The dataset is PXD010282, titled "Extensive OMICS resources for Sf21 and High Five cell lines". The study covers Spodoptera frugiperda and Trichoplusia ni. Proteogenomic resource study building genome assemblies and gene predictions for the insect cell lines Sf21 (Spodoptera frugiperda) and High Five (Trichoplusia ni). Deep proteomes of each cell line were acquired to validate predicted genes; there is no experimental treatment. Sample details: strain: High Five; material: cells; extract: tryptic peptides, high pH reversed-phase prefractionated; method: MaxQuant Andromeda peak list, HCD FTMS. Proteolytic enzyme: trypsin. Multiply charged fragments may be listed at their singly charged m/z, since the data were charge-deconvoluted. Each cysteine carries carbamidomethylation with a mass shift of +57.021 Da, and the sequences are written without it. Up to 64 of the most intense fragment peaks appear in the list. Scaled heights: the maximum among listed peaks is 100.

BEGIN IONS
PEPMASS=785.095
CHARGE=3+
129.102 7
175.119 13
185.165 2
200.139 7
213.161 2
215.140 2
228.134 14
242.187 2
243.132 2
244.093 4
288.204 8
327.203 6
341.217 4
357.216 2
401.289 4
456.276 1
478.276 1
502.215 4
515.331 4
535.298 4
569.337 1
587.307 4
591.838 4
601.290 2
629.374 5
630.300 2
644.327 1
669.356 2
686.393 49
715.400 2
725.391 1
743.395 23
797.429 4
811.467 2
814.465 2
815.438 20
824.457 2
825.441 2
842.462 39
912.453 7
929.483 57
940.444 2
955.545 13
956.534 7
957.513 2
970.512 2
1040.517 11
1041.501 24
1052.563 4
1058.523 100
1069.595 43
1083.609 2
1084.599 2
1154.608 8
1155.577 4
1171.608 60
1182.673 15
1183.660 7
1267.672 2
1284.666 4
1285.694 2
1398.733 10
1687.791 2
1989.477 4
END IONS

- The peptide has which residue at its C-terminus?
  R, arginine.

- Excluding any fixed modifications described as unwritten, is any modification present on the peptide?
  Modifications to report: none.

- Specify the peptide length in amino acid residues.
  Residue count: 21.

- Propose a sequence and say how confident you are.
  LKDETGVVINIIENEGNNIIR
Est. probability: 99%

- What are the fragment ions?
  175.119 is y1, 185.165 is int VI-CO, 200.139 is int IN-CO, 213.161 is int VI, 215.140 is int IE-CO, 228.134 is int IN, 242.187 is b2, 243.132 is int IE, 244.093 is int EN, 288.204 is y2, 327.203 is int VIN, 341.217 is int INI, 357.216 is b3, 401.289 is y3, 478.276 is b9²⁺, 515.331 is y4, 535.298 is b10²⁺, 587.307 is b5, 591.838 is b11²⁺, 629.374 is y5, 644.327 is b6, 686.393 is y6, 715.400 is a7, 725.391 is b7-H2O, 743.395 is b7, 797.429 is y7-H2O, 814.465 is a8, 815.438 is y7, 824.457 is b8-H2O, 825.441 is b8-NH3, 842.462 is b8, 912.453 is y8-NH3, 929.483 is y8, 955.545 is b9, 1040.517 is y9-H2O, 1041.501 is y9-NH3, 1052.563 is b10-NH3, 1058.523 is y9, 1069.595 is b10, 1171.608 is y10, 1182.673 is b11, 1267.672 is y11-NH3, 1398.733 is y12

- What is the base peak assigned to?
  m/z 1058.523 = y9; the last 9 residues (ENEGNNIIR), charge 1+.

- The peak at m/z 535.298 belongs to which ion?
  The ion b10²⁺ accounts for m/z 535.298: the first 10 residues (LKDETGVVIN), charge 2+.

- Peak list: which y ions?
  y1, y2, y3, y4, y5, y6, y7, y8, y9, y10 and y12.

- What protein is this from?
  SFRICE_000483 (SFRICE_000483, A0A2H1VH60, Spodoptera frugiperda), residues 458 to 478; number of other genes with the same peptide: 3.